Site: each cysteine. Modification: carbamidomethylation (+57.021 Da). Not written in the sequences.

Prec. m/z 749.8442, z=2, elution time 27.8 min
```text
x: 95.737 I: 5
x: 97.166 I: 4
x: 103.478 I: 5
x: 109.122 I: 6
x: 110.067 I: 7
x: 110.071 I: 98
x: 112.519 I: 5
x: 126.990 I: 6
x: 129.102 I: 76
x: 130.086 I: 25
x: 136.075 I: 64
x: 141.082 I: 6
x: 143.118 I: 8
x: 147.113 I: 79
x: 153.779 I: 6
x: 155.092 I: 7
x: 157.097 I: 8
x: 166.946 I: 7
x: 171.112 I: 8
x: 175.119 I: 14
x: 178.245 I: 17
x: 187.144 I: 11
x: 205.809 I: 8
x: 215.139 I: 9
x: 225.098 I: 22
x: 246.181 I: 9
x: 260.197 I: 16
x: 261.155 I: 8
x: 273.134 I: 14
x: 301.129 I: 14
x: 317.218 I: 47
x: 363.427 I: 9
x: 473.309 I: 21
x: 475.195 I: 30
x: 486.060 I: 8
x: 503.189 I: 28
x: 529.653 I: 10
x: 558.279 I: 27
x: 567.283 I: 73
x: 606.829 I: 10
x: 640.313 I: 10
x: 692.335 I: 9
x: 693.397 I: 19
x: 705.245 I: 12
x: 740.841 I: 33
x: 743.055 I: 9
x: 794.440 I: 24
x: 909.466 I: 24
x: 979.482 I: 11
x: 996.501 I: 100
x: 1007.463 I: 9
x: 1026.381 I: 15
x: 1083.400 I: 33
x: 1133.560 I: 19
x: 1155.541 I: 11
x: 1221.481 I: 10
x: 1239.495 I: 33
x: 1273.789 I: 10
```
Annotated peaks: nothing assigned
Leading candidate: none found
Measured neutral mass: 1497.674 Da

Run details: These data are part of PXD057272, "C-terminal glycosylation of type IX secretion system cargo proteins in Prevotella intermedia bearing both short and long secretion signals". The sample material stems from Prevotella intermedia ATCC 25611 = DSM 20706. Sample details: strain: ATCC 25611; medium: brain-heart infusion and tryptic soy broth with hemin, vitamin K and cysteine; time: 24 h growth. Proteins were proteolysed with trypsin. Acquisition instrument: Orbitrap Fusion Lumos.